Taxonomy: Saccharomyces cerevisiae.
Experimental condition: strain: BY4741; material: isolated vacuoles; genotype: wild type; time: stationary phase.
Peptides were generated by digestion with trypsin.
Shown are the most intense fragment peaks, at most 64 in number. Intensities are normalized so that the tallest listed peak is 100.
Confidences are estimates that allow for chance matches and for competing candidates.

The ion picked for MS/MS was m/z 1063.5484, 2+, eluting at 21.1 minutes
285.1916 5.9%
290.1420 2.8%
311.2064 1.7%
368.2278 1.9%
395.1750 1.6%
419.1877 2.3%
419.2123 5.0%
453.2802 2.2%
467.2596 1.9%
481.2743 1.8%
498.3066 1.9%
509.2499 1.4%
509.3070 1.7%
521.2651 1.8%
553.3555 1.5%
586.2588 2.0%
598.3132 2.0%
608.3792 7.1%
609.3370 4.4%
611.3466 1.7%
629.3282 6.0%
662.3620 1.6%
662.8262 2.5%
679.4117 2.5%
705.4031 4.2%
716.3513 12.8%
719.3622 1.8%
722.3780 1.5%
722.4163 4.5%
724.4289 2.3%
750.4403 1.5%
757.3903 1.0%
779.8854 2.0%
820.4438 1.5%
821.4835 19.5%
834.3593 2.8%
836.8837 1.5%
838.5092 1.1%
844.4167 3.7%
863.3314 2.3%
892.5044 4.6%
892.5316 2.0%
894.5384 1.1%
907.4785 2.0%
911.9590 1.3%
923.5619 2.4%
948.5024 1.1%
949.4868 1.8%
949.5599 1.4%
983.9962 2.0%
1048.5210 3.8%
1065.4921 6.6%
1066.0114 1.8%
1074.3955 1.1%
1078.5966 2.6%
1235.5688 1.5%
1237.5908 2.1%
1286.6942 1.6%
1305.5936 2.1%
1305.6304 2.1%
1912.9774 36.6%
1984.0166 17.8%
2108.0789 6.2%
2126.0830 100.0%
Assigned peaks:
290.1420,y2 +DR
419.1877,y3 +E
629.3282,y5 +PL
716.3513,y6 +S
844.4167,y7 +Q
1048.5210,y9 +GF
1305.5936,y12 +AGE
1912.9774,y18
1984.0166,y19 +A
481.2743,b6
609.3370,b7 +Q
722.4163,b8 +L
821.4835,b9 +V
892.5316,b10 +A
949.5599,b11 +G
1078.5966,b12 +E
983.9962,y19-NH3^2
705.4031,b8-NH3
453.2802,a6
2126.0830,precursor
509.3070,internal-PGIQL
608.3792,internal-PGIQLV
Best candidate: AAAPGIQLVAGEGFQSPLEDR
Estimated confidence: very strong, 99%
Runners-up: none in contention
Modified residues: none
Calculated monoisotopic mass: 2125.0804 Da
Error: +0.9 ppm
Intensity explained: 72%
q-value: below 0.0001
From protein: Glucose-signaling factor 2 (GSF2, Q04697)
Location: 286-306
Species: Saccharomyces cerevisiae
Measured neutral mass: 2125.082 Da
Residues the ladder does not order: P4-I6, G13-F14, P17-L18, D20-R21